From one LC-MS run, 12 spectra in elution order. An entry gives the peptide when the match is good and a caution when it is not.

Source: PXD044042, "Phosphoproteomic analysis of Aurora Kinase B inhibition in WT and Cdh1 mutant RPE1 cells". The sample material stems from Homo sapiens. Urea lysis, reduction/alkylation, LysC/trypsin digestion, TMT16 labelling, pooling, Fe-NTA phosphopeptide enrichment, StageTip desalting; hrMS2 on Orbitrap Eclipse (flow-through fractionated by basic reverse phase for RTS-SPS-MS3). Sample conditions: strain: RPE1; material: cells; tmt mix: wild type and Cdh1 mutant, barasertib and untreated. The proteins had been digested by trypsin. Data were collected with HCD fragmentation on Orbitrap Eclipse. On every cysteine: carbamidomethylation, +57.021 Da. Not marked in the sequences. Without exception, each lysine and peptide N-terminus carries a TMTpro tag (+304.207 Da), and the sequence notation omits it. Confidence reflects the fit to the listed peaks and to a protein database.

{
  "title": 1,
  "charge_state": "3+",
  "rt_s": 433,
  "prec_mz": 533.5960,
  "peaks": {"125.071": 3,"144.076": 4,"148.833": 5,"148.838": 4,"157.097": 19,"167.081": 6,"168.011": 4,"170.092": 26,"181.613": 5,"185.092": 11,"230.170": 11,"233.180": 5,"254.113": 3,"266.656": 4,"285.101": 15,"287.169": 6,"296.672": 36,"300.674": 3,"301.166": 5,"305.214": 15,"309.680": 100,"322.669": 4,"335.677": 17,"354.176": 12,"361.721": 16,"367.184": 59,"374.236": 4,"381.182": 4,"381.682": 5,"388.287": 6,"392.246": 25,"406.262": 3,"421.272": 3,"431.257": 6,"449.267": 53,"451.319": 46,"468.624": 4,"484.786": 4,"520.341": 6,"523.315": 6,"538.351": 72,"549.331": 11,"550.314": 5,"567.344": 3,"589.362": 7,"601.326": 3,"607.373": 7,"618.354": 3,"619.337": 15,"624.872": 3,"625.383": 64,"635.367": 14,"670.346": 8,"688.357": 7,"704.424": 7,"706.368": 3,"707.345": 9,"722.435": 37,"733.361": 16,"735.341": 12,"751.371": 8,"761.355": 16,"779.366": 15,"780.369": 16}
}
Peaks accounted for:
- y1+ +K, 451.319
- y2+ +S, 538.351
- y3+ +S, 625.383
- y4+ +P, 722.435
- y4++, 361.721
- b1+ +S, 392.246
- b2+ +G, 449.267
- b3+ +T, 550.314
- y2-H2O+, 520.341
- y3-H2O+, 607.373
- y4-H2O+, 704.424
- b2-H2O+, 431.257
- b4-H3PO4+, 619.337
- b5-H3PO4+, 779.366
- a2+, 421.272
- int. PS-CO, 157.097
- int. PS-H2O, 167.081
- int. PS, 185.092
- intact tag, 305.214
- b5-H3PO4+ 13C, 780.369
Potential peptides:
1. SGTS(+79.97)CPSSK (strong)
Explained intensity: 47%

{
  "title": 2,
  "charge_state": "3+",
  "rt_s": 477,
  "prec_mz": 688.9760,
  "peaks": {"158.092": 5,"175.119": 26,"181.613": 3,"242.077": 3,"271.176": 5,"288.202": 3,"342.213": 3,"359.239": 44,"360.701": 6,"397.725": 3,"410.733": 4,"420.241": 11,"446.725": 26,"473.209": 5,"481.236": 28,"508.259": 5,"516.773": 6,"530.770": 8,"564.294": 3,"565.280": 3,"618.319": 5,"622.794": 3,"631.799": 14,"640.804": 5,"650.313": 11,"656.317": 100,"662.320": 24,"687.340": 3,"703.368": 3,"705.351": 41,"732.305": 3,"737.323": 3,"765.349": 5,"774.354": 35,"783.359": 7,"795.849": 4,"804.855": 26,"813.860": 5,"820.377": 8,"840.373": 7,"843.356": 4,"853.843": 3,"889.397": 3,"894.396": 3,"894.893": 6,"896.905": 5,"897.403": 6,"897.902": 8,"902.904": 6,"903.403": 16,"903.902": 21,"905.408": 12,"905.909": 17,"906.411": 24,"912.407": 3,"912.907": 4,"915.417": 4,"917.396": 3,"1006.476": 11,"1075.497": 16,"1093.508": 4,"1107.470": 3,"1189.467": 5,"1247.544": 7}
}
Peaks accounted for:
- y1+ +R, 175.119
- y2+ +L, 288.202
- y3+ +A, 359.239
- y6+ +GSD, 618.319
- y7+ +S, 705.351
- y8+ +D, 820.377
- y10+ +VS, 1006.476
- b1+ +D, 420.241
- b3+ +SG, 564.294
- b4++ +R, 360.701
- b6++ +GD, 446.725
- b14++, 853.843
- y1-NH3+, 158.092
- y2-NH3+, 271.176
- y3-NH3+, 342.213
- y7-H2O+, 687.340
- y9-H2O+, 889.397
- y11-H3PO4+, 1075.497
- y13-H3PO4+, 1247.544
- y16-H3PO4++, 774.354
- b4-NH3+, 703.368
- b7-H3PO4++, 481.236
- b8-H3PO4++, 530.770
- b10-H3PO4++, 631.799
- b14-H3PO4++, 804.855
- b15-H3PO4++, 840.373
- precursor-H3PO4+++, 656.317
Potential peptides:
1. DSGRGDS(+79.97)VSDSGSDALR (very strong)
Explained intensity: 64%
Protein's organism: Homo sapiens

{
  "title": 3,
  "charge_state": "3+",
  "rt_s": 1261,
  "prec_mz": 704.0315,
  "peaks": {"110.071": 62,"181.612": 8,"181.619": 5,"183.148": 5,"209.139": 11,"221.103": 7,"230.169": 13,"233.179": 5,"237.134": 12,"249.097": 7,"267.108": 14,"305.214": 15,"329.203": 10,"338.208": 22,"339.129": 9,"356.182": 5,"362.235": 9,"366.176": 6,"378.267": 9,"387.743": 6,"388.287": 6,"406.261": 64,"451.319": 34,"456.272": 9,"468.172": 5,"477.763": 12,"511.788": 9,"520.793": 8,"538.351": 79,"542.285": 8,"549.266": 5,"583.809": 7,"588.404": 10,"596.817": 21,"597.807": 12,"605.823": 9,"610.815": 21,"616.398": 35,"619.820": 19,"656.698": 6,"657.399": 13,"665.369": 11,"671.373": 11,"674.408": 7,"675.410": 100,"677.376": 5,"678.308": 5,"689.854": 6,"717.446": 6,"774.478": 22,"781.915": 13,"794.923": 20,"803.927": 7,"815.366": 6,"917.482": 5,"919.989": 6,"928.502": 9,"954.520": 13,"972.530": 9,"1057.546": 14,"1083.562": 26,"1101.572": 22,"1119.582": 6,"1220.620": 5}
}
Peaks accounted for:
- y1+ +K, 451.319
- y2+ +S, 538.351
- y3+ +H, 675.410
- y3++, 338.208
- y4+ +V, 774.478
- y4++, 387.743
- y5++ +H, 456.272
- y6++ +E, 520.793
- b1+ +T, 406.261
- b3+ +PL, 616.398
- b4+ +T, 717.446
- y3-H2O+, 657.399
- y3-H2O++, 329.203
- y6-H2O++, 511.788
- y12-H3PO4++, 803.927
- b7-H3PO4+, 972.530
- b8-H3PO4+, 1101.572
- b9-H3PO4++, 619.820
- a1+, 378.267
- a3+, 588.404
- precursor-H3PO4+++, 671.373
- int. HV-CO, 209.139
- int. HV, 237.134
- int. EH-H2O, 249.097
- int. EH, 267.108
- int. EHV, 366.176
- Imm-H, 110.071
- intact tag, 305.214
Potential peptides:
1. TPLTS(+79.97)ADEHVHSK (very strong)
Explained intensity: 65%
Protein's organism: Homo sapiens

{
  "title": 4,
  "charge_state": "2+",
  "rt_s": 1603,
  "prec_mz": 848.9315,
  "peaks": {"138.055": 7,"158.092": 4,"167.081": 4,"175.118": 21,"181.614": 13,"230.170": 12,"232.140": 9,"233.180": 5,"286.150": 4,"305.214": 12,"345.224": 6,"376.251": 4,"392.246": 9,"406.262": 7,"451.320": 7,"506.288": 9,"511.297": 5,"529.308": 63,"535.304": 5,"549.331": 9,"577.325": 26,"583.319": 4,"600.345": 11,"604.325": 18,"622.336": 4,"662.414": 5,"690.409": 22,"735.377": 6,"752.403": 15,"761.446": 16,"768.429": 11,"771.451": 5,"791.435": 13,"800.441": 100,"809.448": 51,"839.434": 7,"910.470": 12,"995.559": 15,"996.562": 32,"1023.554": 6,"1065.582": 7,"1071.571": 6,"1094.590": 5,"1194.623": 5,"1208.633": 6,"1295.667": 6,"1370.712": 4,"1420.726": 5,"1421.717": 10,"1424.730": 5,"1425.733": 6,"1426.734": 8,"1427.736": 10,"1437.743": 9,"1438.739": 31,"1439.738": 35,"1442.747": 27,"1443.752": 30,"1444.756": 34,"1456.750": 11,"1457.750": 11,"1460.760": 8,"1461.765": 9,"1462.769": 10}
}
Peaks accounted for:
- y1+ +R, 175.118
- y5+, 600.345
- y9+, 995.559
- b1+ +T, 406.262
- b2+ +E, 535.304
- y1-NH3+, 158.092
- y2-NH3+, 286.150
- y5-NH3+, 583.319
- b3-H3PO4+, 604.325
- intact tag, 305.214
Potential peptides:
1. TES(+79.97)PQGLPTVQR (strong)
Explained intensity: 11%
Protein's organism: Homo sapiens

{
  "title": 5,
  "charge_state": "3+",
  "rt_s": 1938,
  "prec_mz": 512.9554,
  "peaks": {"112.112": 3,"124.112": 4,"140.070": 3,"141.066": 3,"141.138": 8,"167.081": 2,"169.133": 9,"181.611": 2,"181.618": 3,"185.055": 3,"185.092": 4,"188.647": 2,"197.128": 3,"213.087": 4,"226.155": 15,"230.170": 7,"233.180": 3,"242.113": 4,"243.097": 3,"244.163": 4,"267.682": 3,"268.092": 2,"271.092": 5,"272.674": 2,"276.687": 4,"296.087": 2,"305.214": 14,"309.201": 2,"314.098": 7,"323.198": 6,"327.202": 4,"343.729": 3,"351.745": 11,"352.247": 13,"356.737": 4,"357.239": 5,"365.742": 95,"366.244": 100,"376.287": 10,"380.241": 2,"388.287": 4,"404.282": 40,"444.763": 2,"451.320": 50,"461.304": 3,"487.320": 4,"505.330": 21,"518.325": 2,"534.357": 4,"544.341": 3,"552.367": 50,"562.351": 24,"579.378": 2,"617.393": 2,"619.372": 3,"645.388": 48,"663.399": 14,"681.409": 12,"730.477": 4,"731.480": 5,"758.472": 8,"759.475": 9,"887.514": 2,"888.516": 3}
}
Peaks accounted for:
- y1+ +K, 451.320
- y2+ +T, 552.367
- y2++, 276.687
- y3+ +E, 681.409
- b1+ +V, 404.282
- b2+ +T, 505.330
- b3+ +G, 562.351
- y2-H2O++, 267.682
- y3-H2O+, 663.399
- b2-H2O+, 487.320
- b3-H2O+, 544.341
- b4-H3PO4+, 645.388
- b5-H3PO4+, 758.472
- b6-H3PO4+, 887.514
- a1+, 376.287
- a3+, 534.357
- intact tag, 305.214
Potential peptides:
1. VTGT(+79.97)LETK (very strong)
Explained intensity: 44%
Protein's organism: Homo sapiens

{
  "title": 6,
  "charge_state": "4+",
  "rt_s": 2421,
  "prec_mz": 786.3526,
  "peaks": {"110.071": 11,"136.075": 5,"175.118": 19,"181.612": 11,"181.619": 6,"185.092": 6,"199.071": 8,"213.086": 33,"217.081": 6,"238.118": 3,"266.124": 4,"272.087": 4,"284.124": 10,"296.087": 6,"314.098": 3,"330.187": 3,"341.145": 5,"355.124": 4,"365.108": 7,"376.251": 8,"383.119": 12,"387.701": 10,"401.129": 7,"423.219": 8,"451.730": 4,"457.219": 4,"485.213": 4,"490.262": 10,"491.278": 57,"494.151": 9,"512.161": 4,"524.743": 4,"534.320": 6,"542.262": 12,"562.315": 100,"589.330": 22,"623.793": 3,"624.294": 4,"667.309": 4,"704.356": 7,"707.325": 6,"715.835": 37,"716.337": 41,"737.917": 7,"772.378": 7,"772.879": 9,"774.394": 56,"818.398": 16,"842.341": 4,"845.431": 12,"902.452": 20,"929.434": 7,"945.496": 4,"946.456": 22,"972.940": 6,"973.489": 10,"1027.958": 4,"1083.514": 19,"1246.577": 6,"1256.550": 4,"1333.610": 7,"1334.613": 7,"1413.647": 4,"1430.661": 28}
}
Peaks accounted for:
- y1+ +R, 175.118
- y4+ +SLD, 490.262
- y5+ +V, 589.330
- y6+ +D, 704.356
- y7+ +N, 818.398
- y8+ +Q, 946.456
- y9+ +H, 1083.514
- y9++, 542.262
- y10+ +Y, 1246.577
- y10++, 623.793
- y11+ +S, 1333.610
- y11++, 667.309
- y12+ +P, 1430.661
- y12++, 715.835
- y13++ +L, 772.378
- b1+ +A, 376.251
- b2+ +D, 491.278
- b3+ +A, 562.315
- b5+ +PD, 774.394
- b6+ +A, 845.431
- b7+ +G, 902.452
- b8+ +A, 973.489
- y8-NH3+, 929.434
- y12-NH3+, 1413.647
- y12-NH3++, 707.325
- a3+, 534.320
- a8+, 945.496
- int. PS, 185.092
- int. SE-H2O, 199.071
- int. PD, 213.086
- int. SE, 217.081
- int. HQ, 266.124
- int. DAP, 284.124
- int. PDAG, 341.145
- int. PSYH, 485.213
- Imm-H, 110.071
- Imm-Y, 136.075
- y10++ 13C, 624.294
- y12++ 13C, 716.337
- y13++ 13C, 772.879
- y11+ 13C, 1334.613
Potential peptides:
1. ADAPDAGAQS(+79.97)DSELPSYHQNDVSLDR (weak)
2. ADAPDAGAQSDS(+79.97)ELPSYHQNDVSLDR (weak)
The fragments leave the site open.
Protein's organism: Homo sapiens

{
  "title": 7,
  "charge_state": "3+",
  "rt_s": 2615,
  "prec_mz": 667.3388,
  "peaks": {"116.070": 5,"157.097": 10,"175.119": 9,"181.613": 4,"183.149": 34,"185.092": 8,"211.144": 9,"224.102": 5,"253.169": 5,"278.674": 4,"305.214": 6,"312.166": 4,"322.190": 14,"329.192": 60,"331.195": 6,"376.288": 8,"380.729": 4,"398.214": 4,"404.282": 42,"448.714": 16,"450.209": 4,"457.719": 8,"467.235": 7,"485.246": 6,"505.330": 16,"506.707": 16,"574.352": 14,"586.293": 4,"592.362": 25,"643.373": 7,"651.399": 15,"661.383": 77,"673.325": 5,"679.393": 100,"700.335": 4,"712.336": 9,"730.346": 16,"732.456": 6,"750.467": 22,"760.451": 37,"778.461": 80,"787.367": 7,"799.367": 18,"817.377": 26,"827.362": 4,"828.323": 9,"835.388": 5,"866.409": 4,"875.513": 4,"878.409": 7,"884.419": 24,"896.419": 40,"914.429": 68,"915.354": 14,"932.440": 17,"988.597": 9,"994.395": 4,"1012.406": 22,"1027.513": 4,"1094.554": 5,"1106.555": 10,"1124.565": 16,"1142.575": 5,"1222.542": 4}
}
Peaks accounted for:
- y1+ +R, 175.119
- y3+ +PG, 329.192
- y8+, 828.323
- y9+ +S, 915.354
- y10+ +P, 1012.406
- y10++, 506.707
- y12+ +PL, 1222.542
- b1+ +V, 404.282
- b2+ +T, 505.330
- b3+ +S, 592.362
- b4+ +S, 679.393
- b5+ +V, 778.461
- b6+ +P, 875.513
- b7+ +L, 988.597
- y3-NH3+, 312.166
- y4-H3PO4+, 398.214
- y5-H3PO4+, 485.246
- y6-H3PO4+, 586.293
- y7-H3PO4+, 673.325
- y8-H3PO4+, 730.346
- y9-H3PO4+, 817.377
- y10-H3PO4+, 914.429
- y10-H2O+, 994.395
- y10-H3PO4++, 457.719
- y11-H3PO4+, 1027.513
- y12-H3PO4+, 1124.565
- b3-H2O+, 574.352
- b4-H2O+, 661.383
- b5-H2O+, 760.451
- a1+, 376.288
- a4+, 651.399
- a5+, 750.467
- int. PS-CO, 157.097
- int. PL-CO, 183.149
- int. PS, 185.092
- int. PL, 211.144
- intact tag, 305.214
Potential peptides:
1. VTSSVPLPSGSTSS(+79.97)PGR (strong)
Explained intensity: 77%
Protein's organism: Homo sapiens

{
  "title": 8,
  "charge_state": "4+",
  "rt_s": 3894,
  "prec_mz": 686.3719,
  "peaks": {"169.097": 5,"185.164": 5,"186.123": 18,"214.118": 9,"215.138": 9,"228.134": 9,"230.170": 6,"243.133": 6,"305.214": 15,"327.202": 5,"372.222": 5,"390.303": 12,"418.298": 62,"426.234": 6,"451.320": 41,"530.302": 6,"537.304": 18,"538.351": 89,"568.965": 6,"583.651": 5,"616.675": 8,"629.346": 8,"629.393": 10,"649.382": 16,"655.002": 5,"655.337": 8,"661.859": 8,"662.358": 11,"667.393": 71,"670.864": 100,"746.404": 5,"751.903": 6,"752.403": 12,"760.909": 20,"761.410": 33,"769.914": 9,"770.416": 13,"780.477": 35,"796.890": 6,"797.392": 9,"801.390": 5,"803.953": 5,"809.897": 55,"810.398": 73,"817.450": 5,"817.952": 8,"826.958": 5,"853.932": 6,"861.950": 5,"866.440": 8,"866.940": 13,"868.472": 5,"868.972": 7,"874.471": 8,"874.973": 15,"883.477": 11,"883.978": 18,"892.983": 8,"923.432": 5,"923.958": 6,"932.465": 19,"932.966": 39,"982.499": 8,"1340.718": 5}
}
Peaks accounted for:
- y1+ +K, 451.320
- y2+ +S, 538.351
- y3+ +E, 667.393
- y4+ +L, 780.477
- b1+ +L, 418.298
- b3+ +PN, 629.393
- b7++, 537.304
- b9++ +PS, 629.346
- b14++, 932.465
- y3-H2O+, 649.382
- b10-H3PO4+, 1340.718
- b10-H3PO4++, 670.864
- b12-H3PO4++, 769.914
- b12-H2O++, 809.897
- b13-H2O++, 866.440
- b13-NH3++, 866.940
- b14-H3PO4++, 883.477
- b14-NH3++, 923.958
- a1+, 390.303
- int. NV-CO, 186.123
- int. NV, 214.118
- int. TI, 215.138
- int. IN, 228.134
- int. LE, 243.133
- int. INV, 327.202
- int. PTIN, 426.234
- intact tag, 305.214
- b12-H3PO4++ 13C, 770.416
- b12-H2O++ 13C, 810.398
- b14-H3PO4++ 13C, 883.978
- b14++ 13C, 932.966
Potential peptides:
1. LPNNSSRPST(+79.97)PTINVLESK (strong)
2. LPNNSSRPS(+79.97)TPTINVLESK (very weak)
The fragments leave the site open.
Explained intensity: 75%
Protein's organism: Homo sapiens

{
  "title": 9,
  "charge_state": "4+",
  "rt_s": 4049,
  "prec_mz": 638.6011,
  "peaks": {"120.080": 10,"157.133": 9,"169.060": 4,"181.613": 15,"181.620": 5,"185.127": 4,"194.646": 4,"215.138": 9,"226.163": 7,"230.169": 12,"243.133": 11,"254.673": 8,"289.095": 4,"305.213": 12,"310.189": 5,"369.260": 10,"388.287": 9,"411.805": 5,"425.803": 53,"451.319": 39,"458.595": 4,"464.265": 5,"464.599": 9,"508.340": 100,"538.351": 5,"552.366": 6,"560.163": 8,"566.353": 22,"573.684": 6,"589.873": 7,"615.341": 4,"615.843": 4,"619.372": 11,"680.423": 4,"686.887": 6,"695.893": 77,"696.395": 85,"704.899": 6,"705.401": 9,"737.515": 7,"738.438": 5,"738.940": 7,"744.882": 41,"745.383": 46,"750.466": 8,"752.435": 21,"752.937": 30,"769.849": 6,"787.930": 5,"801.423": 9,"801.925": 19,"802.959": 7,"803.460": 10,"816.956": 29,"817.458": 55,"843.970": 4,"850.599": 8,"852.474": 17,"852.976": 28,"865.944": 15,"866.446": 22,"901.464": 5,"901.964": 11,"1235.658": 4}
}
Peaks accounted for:
- y1+ +K, 451.319
- y1++, 226.163
- y2+ +G, 508.340
- y2++, 254.673
- y4+ +LE, 750.466
- b1+ +K, 737.515
- b1++, 369.260
- b2+ +L, 850.599
- b2++, 425.803
- b5++ +PS(+79.97)D, 615.341
- b8++ +SGD, 744.882
- b9++ +L, 801.423
- b10++ +E, 865.944
- b11++ +A, 901.464
- y3-H2O+, 619.372
- y3-H2O++, 310.189
- b5-H3PO4++, 566.353
- b8-H3PO4++, 695.893
- b9-H3PO4++, 752.435
- b10-H3PO4++, 816.956
- b11-H3PO4++, 852.474
- int. AL-CO, 157.133
- int. AL, 185.127
- int. LE-CO, 215.138
- int. LE, 243.133
- intact tag, 305.213
- b5++ 13C, 615.843
- b8-H3PO4++ 13C, 696.395
- b8++ 13C, 745.383
- b9-H3PO4++ 13C, 752.937
- b10-H3PO4++ 13C, 817.458
- b11-H3PO4++ 13C, 852.976
- b10++ 13C, 866.446
- b11++ 13C, 901.964
Potential peptides:
1. KLPS(+79.97)DSGDLEALEGK (very strong)
Explained intensity: 80%
Protein's organism: Homo sapiens

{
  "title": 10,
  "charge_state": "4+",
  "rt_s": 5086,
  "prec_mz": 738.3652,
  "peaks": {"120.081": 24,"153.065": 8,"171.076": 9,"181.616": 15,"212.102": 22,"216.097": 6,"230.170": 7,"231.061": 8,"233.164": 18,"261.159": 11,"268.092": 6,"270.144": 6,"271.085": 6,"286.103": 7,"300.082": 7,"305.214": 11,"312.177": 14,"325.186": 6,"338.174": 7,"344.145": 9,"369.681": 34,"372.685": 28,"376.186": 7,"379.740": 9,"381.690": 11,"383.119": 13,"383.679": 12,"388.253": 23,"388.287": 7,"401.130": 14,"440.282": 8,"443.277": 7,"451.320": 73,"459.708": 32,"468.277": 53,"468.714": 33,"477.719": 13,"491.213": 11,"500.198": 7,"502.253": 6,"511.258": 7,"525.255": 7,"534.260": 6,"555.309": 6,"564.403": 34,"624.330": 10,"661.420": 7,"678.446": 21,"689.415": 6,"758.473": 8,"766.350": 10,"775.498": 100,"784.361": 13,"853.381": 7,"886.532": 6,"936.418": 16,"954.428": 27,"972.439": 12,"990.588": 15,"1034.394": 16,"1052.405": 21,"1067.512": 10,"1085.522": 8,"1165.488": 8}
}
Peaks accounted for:
- y1+ +K, 451.320
- y2+ +L, 564.403
- y3+ +N, 678.446
- y4+ +P, 775.498
- y4++, 388.253
- y6+ +SQ, 990.588
- b1+ +Y, 468.277
- b2+ +S, 555.309
- y3-NH3+, 661.420
- y4-NH3+, 758.473
- y4-NH3++, 379.740
- y5-NH3+, 886.532
- b3-H3PO4+, 624.330
- b4-H3PO4+, 784.361
- b6-H3PO4+, 972.439
- b6-H2O+, 1052.405
- b7-H3PO4+, 1085.522
- b7-H2O+, 1165.488
- a1+, 440.282
- int. PN, 212.102
- int. SQ, 216.097
- int. DD, 231.061
- int. IF-CO, 233.164
- int. IF, 261.159
- int. PNL, 325.186
- int. LDD, 344.145
- int. FLD, 376.186
- int. FLDD, 491.213
- Imm-F, 120.081
- intact tag, 305.214
Potential peptides:
1. YSS(+79.97)CSTIFLDDSTVSQPNLK (moderate)
2. YSSCS(+79.97)TIFLDDSTVSQPNLK (very weak)
The fragments leave the site open.
Protein's organism: Homo sapiens

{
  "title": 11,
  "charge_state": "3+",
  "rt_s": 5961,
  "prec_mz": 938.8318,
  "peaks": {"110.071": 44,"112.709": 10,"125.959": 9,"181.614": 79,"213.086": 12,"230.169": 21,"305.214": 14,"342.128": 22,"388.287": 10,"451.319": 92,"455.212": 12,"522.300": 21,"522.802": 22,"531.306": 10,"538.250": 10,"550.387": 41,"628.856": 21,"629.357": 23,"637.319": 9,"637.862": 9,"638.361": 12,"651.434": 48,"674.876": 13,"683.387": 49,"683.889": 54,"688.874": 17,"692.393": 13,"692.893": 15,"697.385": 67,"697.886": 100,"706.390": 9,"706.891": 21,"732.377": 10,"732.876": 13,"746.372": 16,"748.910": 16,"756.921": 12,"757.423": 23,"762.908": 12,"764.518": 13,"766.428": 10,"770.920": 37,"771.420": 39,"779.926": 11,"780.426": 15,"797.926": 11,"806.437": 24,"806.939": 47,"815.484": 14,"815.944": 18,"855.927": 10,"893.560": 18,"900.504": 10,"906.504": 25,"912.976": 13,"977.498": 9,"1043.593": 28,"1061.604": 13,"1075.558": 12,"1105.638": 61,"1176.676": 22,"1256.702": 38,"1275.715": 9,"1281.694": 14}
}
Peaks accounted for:
- y1+ +K, 451.319
- y2+ +V, 550.387
- y3+ +T, 651.434
- y4+ +L, 764.518
- y5+ +E, 893.560
- y7+ +PD, 1105.638
- y8+ +A, 1176.676
- b9++, 746.372
- b4-H3PO4+, 815.484
- b6-H3PO4+, 1043.593
- b6-H3PO4++, 522.300
- b8-H3PO4+, 1256.702
- b8-H3PO4++, 628.856
- b9-H3PO4++, 697.385
- b10-H3PO4++, 770.920
- b11-H3PO4++, 806.437
- int. PD, 213.086
- int. PDE, 342.128
- int. PDEL, 455.212
- Imm-H, 110.071
- intact tag, 305.214
- b6-H3PO4++ 13C, 522.802
- b8-H3PO4++ 13C, 629.357
- b9-H3PO4++ 13C, 697.886
- b10-H3PO4++ 13C, 771.420
- b11-H3PO4++ 13C, 806.939
Potential peptides:
1. WRVS(+79.97)LDVNHFAPDELTVK (very strong)
Explained intensity: 58%
Protein's organism: Homo sapiens

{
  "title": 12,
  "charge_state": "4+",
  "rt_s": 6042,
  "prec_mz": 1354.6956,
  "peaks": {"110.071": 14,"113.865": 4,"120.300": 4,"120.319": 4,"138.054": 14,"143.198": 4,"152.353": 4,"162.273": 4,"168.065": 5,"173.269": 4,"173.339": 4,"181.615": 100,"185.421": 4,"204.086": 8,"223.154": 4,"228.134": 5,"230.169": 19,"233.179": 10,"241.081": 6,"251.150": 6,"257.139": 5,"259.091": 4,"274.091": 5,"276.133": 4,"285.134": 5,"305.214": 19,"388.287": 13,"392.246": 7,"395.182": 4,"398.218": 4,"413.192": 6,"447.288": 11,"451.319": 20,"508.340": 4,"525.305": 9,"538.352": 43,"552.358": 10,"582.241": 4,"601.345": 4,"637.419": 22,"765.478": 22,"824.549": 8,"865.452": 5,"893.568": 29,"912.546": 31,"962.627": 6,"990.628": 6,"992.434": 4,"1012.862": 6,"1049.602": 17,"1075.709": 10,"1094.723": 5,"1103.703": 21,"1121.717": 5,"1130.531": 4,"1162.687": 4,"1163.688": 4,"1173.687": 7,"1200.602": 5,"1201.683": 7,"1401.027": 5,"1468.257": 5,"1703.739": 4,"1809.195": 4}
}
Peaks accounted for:
- y1+ +K, 451.319
- y2+ +S, 538.352
- y3+ +V, 637.419
- y4+ +Q, 765.478
- y5+ +F, 912.546
- y6+ +H, 1049.602
- y6++, 525.305
- y7+ +L, 1162.687
- y12++, 865.452
- b1+ +S, 392.246
- b2+ +K, 824.549
- b5+ +S(+79.97)PL, 1201.683
- b5++, 601.345
- b3-H3PO4+, 893.568
- b3-H3PO4++, 447.288
- b4-H3PO4+, 990.628
- b5-H3PO4+, 1103.703
- b5-H3PO4++, 552.358
- a5+, 1173.687
- int. LH-CO, 223.154
- int. NL, 228.134
- int. EE-H2O, 241.081
- int. LH, 251.150
- int. HF-CO, 257.139
- int. EE, 259.091
- int. FQ, 276.133
- int. HF, 285.134
- int. LHF, 398.218
- int. HFQ, 413.192
- int. PPEEE, 582.241
- Imm-H, 110.071
- intact tag, 305.214
- y7+ 13C, 1163.688
Potential peptides:
1. SKS(+79.97)PLPPEEEAKDEEEDQTLVNLDTYTSDLHFQVSK (strong)
Explained intensity: 57%
Protein's organism: Homo sapiens